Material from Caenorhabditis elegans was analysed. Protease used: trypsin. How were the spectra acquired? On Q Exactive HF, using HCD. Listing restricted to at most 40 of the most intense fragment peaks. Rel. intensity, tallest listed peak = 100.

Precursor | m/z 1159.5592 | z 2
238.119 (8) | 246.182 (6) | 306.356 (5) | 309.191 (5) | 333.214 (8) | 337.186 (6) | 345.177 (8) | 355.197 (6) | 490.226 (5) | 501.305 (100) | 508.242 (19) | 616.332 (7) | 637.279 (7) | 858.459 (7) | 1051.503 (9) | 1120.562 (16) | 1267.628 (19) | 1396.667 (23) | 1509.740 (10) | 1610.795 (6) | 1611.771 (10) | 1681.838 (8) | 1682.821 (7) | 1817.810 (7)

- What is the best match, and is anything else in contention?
  TDKYEATLEFFDEIDPASVK
Posterior probability: 99%

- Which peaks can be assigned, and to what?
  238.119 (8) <?> | 246.182 (6) <y2> | 306.356 (5) <?> | 309.191 (5) <?> | 333.214 (8) <y3> | 337.186 (6) <?> | 345.177 (8) <b3> | 355.197 (6) <int(PASV)> | 490.226 (5) <b4-18> | 501.305 (100) <y5> | 508.242 (19) <b4> | 616.332 (7) <y6> | 637.279 (7) <b5> | 858.459 (7) <y8> | 1051.503 (9) <b9> | 1120.562 (16) <y10> | 1267.628 (19) <y11> | 1396.667 (23) <y12> | 1509.740 (10) <y13> | 1610.795 (6) <y14> | 1611.771 (10) <?> | 1681.838 (8) <y15> | 1682.821 (7) <?> | 1817.810 (7) <b15>

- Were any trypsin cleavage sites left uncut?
  1 found, after K3.